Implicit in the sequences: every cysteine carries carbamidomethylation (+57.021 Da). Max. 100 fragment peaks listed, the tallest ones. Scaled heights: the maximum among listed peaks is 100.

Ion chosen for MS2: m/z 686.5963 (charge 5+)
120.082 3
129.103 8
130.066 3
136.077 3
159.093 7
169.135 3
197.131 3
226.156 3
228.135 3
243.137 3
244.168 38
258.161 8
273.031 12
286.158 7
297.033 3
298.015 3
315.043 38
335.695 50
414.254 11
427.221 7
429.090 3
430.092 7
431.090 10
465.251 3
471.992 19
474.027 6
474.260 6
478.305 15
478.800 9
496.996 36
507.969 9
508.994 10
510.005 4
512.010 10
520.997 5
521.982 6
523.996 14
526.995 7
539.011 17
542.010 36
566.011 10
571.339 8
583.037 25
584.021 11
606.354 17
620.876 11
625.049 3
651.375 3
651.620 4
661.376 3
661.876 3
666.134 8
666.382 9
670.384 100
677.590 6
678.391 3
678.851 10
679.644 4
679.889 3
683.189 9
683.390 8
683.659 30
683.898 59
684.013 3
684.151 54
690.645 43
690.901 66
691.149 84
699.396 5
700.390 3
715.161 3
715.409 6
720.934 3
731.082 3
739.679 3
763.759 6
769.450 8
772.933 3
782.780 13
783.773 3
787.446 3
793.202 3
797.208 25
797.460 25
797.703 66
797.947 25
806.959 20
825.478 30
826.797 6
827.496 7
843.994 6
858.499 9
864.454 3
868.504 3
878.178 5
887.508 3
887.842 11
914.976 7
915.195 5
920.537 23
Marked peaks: 670.384 [y6] | 335.695 [y6^2] | 244.168 [y2] | 825.478 [b20^3] | 797.947 [b13-H2O^2] | 920.537 [b22^3] | 806.959 [b13^2] | 606.354 [y15^3] | 782.780 [b19^3] | 414.254 [b6^2] | 620.876 [b9^2] | 683.189 [parent-NH3^5] | 858.499 [y14^2] | 571.339 [b8^2] | 683.390 [parent-NH3^5+i] | 129.103 [y1-H2O] | 769.450 [y7] | 427.221 [int. PVTE] | 827.496 [b6] | 159.093 [imm W] | 474.260 [y4] | 699.396 [b5] | 136.077 [imm Y] | 887.508 [b21^3] | 720.934 [b11^2] | 226.156 [y2-H2O] | 120.082 [b2-NH3^2]
Peptide: VRKWEKKWVTVGDTSLRIYKWVPVTEPK
Match confidence: probable
Not ruled out: none in contention
Modified residues: none
Elemental formula: C162H254N42O40
Calculated monoisotopic mass: 3427.9133 Da
Mass error: +9.3 ppm
Bond coverage: 13 of 27
Taxon: Homo sapiens
Neutral mass: 3427.945 Da
Residues whose order the peaks leave open: V1-E5, K7-W8, T10-V11, G12-D13, S15-Y19, P23-V24, T25-E26, P27-K28

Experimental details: Sample from Homo sapiens. Proteins were proteolysed with trypsin. The spectra were recorded with HCD fragmentation.